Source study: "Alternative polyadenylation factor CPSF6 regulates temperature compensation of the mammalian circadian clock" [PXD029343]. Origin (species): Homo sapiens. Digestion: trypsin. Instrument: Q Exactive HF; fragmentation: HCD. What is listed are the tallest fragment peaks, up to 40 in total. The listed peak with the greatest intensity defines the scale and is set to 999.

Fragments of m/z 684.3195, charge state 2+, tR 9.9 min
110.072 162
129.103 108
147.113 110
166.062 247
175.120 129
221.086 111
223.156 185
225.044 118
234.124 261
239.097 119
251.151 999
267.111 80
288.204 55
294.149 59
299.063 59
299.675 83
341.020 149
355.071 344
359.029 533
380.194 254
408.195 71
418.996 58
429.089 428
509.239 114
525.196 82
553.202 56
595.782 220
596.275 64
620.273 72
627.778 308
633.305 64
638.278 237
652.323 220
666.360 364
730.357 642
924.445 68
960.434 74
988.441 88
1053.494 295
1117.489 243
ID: LHEEEPPQNM[Oxidation]K (99%)
PTMs: oxidation on M10 | Molecular formula: C57H90N16O21S | Theoretical neutral mass: 1366.6187 Da | Matched intensity: 64% | Bonds covered: 9 of 10 | Protein match: Eukaryotic translation initiation factor 2A (EIF2A, Q9BY44) | Location: 461-471 | Species: Homo sapiens | Measured neutral mass: 1366.624 Da | Stretches of unproven order: P7-Q8
Fragment ions: y1 (147.11), y2 (294.15), y3 (408.20), y5 (633.31), y6 (730.36), y8 (988.44), y9 (1117.49), y10^2+ (627.78), b2 (251.15), b3 (380.19), b4 (509.24), b5 (638.28), y1-H2O (129.10), y6-CH4SO (666.36), y8-CH4SO (924.45), y9-CH4SO (1053.49), y10-CH4SO^2+ (595.78), b5-H2O (620.27), a2 (223.16), precursor-CH4SO^2+ (652.32), internal-HE (267.11), internal-HEEE (525.20), immonium H (110.07)